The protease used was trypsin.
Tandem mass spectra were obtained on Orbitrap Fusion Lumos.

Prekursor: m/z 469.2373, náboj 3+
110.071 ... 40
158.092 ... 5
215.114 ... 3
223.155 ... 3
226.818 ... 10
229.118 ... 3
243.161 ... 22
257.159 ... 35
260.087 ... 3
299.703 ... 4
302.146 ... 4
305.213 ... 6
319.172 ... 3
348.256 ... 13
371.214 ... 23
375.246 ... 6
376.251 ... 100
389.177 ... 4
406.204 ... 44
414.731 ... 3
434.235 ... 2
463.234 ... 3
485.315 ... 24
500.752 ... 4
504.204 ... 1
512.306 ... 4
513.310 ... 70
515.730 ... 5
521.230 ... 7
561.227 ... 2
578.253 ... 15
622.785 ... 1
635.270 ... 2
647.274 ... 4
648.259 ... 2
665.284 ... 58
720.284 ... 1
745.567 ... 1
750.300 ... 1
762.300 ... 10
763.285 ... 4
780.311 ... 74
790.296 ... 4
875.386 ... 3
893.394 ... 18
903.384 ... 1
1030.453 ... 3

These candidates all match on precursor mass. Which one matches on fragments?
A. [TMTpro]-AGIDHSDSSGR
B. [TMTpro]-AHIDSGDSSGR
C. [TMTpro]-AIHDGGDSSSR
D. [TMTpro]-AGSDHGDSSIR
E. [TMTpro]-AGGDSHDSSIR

Result: B, [TMTpro]-AHIDSGDSSGR.

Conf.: 99%
Peaks accounted for: y3 = 319.172, y4 = 406.204, y5 = 521.230, y6 = 578.253, y7 = 665.284, y8 = 780.311, y9 = 893.394, y10 = 1030.453, y10++ = 515.730, b1 = 376.251, b2 = 513.310, b2++ = 257.159, b4++ = 371.214, b5++ = 414.731, b7++ = 500.752, y1-NH3 = 158.092, y2-NH3 = 215.114, y3-NH3 = 302.146, y4-NH3 = 389.177, y5-NH3 = 504.204, y6-NH3 = 561.227, y7-H2O = 647.274, y7-NH3 = 648.259, y8-H2O = 762.300, y8-NH3 = 763.285, y9-H2O = 875.386, b6-H2O++ = 434.235, a1 = 348.256, a2 = 485.315, precursor-H2O+++ = 463.234, internal-ID = 229.118, internal-DSG = 260.087, H immonium = 110.071, cleaved tag = 305.213